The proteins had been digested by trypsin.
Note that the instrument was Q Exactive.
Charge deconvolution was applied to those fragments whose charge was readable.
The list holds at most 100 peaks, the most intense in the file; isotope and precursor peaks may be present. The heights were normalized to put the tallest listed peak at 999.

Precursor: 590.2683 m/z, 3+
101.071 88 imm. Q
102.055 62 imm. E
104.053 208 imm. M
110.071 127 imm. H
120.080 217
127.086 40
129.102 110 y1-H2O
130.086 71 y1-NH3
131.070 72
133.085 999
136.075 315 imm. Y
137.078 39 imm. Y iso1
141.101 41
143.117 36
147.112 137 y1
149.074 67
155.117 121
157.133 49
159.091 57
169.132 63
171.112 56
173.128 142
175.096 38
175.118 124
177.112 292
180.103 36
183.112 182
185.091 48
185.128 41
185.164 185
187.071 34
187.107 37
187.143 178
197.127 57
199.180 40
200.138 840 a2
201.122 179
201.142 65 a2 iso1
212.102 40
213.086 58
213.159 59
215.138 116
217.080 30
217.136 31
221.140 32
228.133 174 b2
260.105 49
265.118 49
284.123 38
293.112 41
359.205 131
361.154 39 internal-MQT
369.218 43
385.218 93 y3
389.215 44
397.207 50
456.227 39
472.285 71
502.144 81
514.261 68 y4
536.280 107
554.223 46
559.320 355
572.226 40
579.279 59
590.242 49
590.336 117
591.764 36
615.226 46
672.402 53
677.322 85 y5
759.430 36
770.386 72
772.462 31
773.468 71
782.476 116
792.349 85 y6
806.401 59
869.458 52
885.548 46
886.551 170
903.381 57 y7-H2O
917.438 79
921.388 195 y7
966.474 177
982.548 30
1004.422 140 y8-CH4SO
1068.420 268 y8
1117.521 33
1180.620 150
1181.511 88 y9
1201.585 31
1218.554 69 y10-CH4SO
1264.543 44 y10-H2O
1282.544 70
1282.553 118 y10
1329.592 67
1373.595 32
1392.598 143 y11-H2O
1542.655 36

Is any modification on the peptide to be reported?
Yes, namely oxidation on M7.

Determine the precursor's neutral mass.
From (m/z − 1.00728) × 3 we get 1767.783 Da.

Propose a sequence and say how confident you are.
NLMQTLM(+15.99)EDYETHK
Confidence in the match: 0.99